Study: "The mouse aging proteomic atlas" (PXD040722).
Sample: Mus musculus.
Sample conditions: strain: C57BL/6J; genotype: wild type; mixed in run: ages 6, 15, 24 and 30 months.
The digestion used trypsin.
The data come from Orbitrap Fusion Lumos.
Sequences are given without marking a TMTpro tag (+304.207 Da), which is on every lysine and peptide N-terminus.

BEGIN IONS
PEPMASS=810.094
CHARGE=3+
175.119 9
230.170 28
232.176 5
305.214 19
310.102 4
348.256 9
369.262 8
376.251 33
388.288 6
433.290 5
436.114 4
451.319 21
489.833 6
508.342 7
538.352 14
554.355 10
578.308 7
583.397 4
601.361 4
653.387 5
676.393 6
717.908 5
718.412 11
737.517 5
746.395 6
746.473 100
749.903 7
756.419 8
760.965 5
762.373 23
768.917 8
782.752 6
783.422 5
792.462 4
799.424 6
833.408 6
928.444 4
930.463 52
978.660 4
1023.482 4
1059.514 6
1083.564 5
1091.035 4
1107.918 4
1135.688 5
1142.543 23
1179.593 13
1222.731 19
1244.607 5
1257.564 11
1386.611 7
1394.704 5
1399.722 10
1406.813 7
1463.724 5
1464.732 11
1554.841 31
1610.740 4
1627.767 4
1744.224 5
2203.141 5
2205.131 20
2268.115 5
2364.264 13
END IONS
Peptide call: KQIEDM(+15.99)EPAPSSSSAAR, secure
Mods: oxidation on M6
Bonds covered: 10 of 16
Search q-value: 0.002
Taxon: Mus musculus
Order not shown by the fragments: P10-A16
Peaks accounted for:
175.119,y1
305.214,whole tag
369.262,b1++
433.290,b2++
489.833,b3++
554.355,b4++
737.517,b1
749.903,b7++
762.373,y8
833.408,y9
930.463,y10
978.660,b3
1059.514,y11
1142.543,y12-CH4SO
1222.731,b5
1257.564,y13-CH4SO
1386.611,y14-CH4SO